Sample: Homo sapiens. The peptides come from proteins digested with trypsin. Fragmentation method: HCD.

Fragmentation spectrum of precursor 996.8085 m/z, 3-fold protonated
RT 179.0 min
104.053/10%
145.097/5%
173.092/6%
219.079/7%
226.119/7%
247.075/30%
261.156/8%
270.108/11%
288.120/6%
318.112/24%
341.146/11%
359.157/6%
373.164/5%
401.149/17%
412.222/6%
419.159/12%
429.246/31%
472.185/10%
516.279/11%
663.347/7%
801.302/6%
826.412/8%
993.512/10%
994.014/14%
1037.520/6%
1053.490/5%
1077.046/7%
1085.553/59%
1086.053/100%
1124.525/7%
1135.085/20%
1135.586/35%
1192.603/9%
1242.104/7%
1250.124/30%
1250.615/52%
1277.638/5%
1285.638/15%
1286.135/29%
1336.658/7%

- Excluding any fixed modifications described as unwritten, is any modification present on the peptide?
  Yes, specifically deamidation on N6.

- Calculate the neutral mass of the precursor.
  2987.404 Da, where the mass equals 3 times (m/z − 1.00728).

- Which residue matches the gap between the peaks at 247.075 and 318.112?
  For a gap of 71.037, the match is alanine (A), with residue mass 71.037.

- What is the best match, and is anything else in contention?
  MDATAN(+0.98)DVPSPYEVRGFPTIYFSPANK
ID confidence: very high, 99%

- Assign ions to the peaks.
  104.053 = immonium M; 145.097 = internal-AT-CO; 173.092 = internal-AT; 219.079 = a2; 247.075 = b2; 261.156 = y2; 270.108 = internal-DAT-H2O; 288.120 = internal-DAT; 318.112 = b3; 359.157 = internal-DATA; 401.149 = b4-H2O; 412.222 = y4-NH3; 419.159 = b4; 429.246 = y4; 472.185 = b5-H2O; 516.279 = y5; 663.347 = y6; 801.302 = b8-H2O; 826.412 = y7; 993.512 = y17^2; 994.014 = y17^2+i; 1077.046 = y19-NH3^2; 1085.553 = y19^2; 1086.053 = y19^2+i; 1135.085 = y20^2; 1135.586 = y20^2+i; 1192.603 = y21^2; 1250.124 = y22^2; 1250.615 = y22^2+i; 1285.638 = y23^2; 1286.135 = y23^2+i